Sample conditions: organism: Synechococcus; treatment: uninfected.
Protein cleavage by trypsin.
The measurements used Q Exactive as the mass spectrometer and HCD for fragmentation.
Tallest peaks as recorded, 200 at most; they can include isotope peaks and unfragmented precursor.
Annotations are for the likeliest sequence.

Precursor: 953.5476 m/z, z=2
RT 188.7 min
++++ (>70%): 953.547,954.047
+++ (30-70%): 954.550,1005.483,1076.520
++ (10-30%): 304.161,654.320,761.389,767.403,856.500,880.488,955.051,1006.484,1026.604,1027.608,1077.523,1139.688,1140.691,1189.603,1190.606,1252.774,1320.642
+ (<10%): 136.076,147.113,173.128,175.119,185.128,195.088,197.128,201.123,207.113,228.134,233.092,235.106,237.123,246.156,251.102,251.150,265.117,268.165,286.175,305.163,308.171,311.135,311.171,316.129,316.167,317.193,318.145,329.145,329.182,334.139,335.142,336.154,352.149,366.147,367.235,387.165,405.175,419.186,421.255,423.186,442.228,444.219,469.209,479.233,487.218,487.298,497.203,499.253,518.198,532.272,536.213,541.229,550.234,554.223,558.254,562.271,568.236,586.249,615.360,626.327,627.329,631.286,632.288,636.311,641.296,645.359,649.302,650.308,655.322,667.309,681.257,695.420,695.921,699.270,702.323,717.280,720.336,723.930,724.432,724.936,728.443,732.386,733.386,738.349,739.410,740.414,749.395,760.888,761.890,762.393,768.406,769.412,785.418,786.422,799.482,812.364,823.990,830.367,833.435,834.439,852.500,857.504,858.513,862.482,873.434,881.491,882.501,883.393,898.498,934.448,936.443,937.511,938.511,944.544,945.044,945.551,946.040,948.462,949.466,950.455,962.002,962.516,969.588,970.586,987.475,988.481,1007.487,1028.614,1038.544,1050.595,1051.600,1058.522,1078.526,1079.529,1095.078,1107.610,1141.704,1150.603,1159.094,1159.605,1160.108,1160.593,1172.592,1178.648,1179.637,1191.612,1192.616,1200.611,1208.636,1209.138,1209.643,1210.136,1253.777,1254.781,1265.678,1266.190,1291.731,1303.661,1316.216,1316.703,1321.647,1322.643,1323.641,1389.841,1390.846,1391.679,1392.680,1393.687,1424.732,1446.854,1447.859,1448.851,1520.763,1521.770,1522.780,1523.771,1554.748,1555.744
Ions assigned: y1 = 175.119; internal-GIG = 228.134; y2 = 246.156; internal-LGH = 308.171; y3 = 317.193; b4-H2O = 329.145; internal-LGHI = 421.255; b5-H2O = 442.228; y5 = 487.298; b6-H2O = 499.253; y6 = 615.360; a7 = 626.327; a7 isotope = 627.329; b7-H2O = 636.311; b7 = 654.320; b7 isotope = 655.322; y14 2+ = 695.420; y14 2+ isotope = 695.921; y15 2+ = 723.930; y15 2+ isotope = 724.432; y15 2+ 2nd isotope = 724.936; y7 = 728.443; a8 = 739.410; a8 isotope = 740.414; b8-H2O = 749.395; b8 = 767.403; b8 isotope = 768.406; b8 2nd isotope = 769.412; y8 = 799.482; y17 2+ = 823.990; a9 = 852.500; y9 = 856.500; y9 isotope = 857.504; y9 2nd isotope = 858.513; b9-H2O = 862.482; b9 = 880.488; b9 isotope = 881.491; b9 2nd isotope = 882.501; b10 = 937.511; b10 isotope = 938.511; prec-H2O 2+ = 944.544; prec-H2O 2+ isotope = 945.044; prec-H2O 2+ 2nd isotope = 945.551; prec 2+ = 953.547; prec 2+ isotope = 954.047; prec 2+ 2nd isotope = 954.550; prec 2+ 3rd isotope = 955.051; y10 = 969.588; y10 isotope = 970.586; y11 = 1026.604; y11 isotope = 1027.608; y11 2nd isotope = 1028.614; b11 = 1050.595; b11 isotope = 1051.600; b12 = 1107.610; y12 = 1139.688; y12 isotope = 1140.691; y12 2nd isotope = 1141.704; b13 = 1178.648; y13 = 1252.774; y13 isotope = 1253.777; y13 2nd isotope = 1254.781; b14 = 1291.731; y14 = 1389.841; y14 isotope = 1390.846; y15 = 1446.854; y15 isotope = 1447.859; y15 2nd isotope = 1448.851
Possible sequences:
1. GTTSLGHIIGIGAIQGLAAR | 0.99
Monoisotopic mass: 1905.0796 Da; Backbone bonds with an ion: 15 of 19; Specificity: one end was not made by the enzyme